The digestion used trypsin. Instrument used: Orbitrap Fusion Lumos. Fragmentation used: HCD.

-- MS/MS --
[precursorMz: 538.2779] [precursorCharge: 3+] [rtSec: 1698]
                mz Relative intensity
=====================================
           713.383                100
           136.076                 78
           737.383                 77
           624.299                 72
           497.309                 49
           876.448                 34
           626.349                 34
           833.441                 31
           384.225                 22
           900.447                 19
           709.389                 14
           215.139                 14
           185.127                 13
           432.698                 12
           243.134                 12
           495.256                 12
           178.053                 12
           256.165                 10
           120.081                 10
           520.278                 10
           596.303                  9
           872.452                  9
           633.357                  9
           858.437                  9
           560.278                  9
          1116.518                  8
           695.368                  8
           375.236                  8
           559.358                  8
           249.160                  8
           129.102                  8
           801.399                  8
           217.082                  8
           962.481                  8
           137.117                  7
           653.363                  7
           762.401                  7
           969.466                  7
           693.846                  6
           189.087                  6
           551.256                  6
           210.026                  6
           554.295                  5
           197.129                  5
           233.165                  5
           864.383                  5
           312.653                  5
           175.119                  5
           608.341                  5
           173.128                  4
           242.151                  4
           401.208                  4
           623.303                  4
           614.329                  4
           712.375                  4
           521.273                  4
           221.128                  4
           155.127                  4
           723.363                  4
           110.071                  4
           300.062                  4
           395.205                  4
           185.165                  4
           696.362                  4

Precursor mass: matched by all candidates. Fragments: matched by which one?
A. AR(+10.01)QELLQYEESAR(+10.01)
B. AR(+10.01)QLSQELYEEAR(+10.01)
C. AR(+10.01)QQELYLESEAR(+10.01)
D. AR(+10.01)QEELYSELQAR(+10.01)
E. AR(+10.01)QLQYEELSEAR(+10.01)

Option D, AR(+10.01)QEELYSELQAR(+10.01).

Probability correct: 99%
Explained peaks:
136.08: imm Y
185.13: y1
189.09: internal-SE-CO
215.14: internal-EL-CO
217.08: internal-SE
221.13: b2-NH3
242.15: internal-LQ
243.13: internal-EL
249.16: y4 2+
256.17: y2
312.65: b5 2+
384.23: y3
495.26: b4
497.31: y4
596.30: a5
608.34: y5-H2O
624.30: b5
626.35: y5
695.37: y6-H2O
696.36: y6-NH3
709.39: a6
713.38: y6
737.38: b6
858.44: y7-H2O
872.45: a7
876.45: y7
900.45: b7
969.47: b8-H2O
1116.52: b9